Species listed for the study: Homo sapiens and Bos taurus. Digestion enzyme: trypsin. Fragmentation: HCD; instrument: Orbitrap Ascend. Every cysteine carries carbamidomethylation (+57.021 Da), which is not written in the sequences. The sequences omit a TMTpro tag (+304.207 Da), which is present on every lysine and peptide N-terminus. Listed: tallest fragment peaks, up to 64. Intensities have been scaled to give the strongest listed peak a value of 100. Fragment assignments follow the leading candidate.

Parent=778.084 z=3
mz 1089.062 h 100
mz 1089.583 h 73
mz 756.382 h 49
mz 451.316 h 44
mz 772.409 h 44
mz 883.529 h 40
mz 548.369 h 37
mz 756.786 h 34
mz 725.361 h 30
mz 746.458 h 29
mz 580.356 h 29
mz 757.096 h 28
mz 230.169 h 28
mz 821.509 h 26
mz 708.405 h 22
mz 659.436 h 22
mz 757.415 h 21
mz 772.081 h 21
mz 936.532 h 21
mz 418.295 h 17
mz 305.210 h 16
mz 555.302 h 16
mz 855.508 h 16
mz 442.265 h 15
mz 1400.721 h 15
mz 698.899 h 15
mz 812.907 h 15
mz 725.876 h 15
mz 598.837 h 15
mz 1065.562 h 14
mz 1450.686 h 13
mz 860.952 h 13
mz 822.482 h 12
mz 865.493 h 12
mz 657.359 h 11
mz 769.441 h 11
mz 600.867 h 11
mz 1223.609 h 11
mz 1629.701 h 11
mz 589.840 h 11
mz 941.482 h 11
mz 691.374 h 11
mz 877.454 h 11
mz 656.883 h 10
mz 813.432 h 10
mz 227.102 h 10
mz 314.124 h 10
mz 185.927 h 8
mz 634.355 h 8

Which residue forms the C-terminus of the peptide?
Lysine, written K.

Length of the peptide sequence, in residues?
15 residues.

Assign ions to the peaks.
[(451.32, "y1 +K"), (580.36, "y2 +E"), (708.41, "y3 +Q"), (821.51, "y4 +L"), (936.53, "y5 +D"), (1065.56, "y6 +E"), (725.36, "y10++"), (418.30, "b1 +L"), (659.44, "b3 +IQ"), (746.46, "b4 +S"), (883.53, "b5 +H"), (442.27, "b5++"), (598.84, "b8++ +PES"), (634.36, "b9++ +A"), (756.38, "b11++ +ED"), (941.48, "b14++ +LQE"), (589.84, "b8-H2O++"), (772.08, "prec-H2O+++"), (772.41, "prec-NH3+++"), (305.21, "tag ion")]

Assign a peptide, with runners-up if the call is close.
LIQSHPESAEDLQEK (confidence 0.99)

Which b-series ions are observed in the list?
b1, b3, b4, b5, b8, b9, b11 and b14.